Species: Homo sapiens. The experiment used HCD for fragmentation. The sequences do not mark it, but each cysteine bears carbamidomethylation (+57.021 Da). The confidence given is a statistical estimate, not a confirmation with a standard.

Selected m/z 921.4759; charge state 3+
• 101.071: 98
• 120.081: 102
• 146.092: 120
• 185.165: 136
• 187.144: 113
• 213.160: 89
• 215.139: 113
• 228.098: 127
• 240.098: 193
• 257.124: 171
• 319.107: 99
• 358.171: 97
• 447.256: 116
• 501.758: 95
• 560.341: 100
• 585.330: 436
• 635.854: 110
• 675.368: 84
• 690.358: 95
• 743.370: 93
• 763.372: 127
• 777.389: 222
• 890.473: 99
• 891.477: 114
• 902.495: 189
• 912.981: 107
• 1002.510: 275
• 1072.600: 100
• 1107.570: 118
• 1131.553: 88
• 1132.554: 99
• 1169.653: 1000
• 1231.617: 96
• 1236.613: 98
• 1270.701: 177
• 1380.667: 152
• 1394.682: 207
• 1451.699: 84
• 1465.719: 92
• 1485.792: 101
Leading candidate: TWKVICKSCISQTPGINLDLGSGVK via the M+1 peak
Estimated confidence: favoured, 75%
Also possible: TWKVICKSCISQ(+0.98)TPGINLDLGSGVK (outside chance, 15%)
Either deamidation, or the instrument picked a heavier isotope.
Protein's organism: Homo sapiens
Measured neutral mass: 2761.406 Da (M+1 peak)
Labelled peaks, taking the likeliest candidate: 101.071 [Q immonium]; 447.256 [y5]; 560.341 [y6]; 585.330 [y12^2]; 635.854 [y13^2]; 675.368 [y7]; 902.495 [y9]; 1072.600 [y11]; 1169.653 [y12]; 1270.701 [y13]; 1485.792 [y15]